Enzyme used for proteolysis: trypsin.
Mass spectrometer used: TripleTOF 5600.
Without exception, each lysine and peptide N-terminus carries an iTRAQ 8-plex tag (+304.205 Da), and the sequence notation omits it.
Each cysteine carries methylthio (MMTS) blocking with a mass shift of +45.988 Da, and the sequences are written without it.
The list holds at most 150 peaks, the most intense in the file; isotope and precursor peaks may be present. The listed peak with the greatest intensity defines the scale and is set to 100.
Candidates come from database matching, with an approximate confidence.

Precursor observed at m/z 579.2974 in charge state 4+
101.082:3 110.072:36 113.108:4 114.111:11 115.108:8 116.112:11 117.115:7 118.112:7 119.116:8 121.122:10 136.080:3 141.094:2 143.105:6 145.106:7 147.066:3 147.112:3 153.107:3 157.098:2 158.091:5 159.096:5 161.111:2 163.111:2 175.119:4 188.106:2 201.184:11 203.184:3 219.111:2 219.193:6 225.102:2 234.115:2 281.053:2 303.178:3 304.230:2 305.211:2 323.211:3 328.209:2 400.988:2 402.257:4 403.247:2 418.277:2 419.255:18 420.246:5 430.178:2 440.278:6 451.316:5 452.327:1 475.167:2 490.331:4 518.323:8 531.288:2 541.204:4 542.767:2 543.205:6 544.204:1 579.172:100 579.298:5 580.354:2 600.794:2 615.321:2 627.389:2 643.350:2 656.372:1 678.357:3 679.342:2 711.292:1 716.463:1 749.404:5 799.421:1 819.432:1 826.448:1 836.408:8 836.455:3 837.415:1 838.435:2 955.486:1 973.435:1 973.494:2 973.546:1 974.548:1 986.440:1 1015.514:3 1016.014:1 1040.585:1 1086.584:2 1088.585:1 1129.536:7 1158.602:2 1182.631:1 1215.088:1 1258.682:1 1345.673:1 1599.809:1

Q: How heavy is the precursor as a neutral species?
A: 2313.160 Da, the result of (m/z minus 1.00728) times 4.

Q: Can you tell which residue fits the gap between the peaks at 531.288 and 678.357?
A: The interval measures 147.069 and matches phenylalanine (F), residue mass 147.068.

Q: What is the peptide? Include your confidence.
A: NVHMNDNVLHSAFEVGAR - near certain

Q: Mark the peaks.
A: imm(H) (110.07); b1 (419.26); reporter ion (114.11); reporter ion (116.11); reporter ion (121.12); reporter ion (115.11); b2 (518.32); reporter ion (119.12); reporter ion (117.12); reporter ion (118.11); b7 (1129.54); y7 (749.40); y1-NH3 (158.09); precursor++++ (579.30); reporter ion (113.11); y1 (175.12); a2 (490.33); y3 (303.18); y6 (678.36); y9 (973.49); cleaved tag (305.21); y5 (531.29); a3 (627.39); y9-H2O (955.49)

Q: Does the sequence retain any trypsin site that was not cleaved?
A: No.

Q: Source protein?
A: GDP-L-fucose synthase (GFUS, Q13630), residues 90 to 107.

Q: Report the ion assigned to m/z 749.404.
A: m/z 749.404 is identified as y7, representing the last 7 residues (AFEVGAR), charge 1+.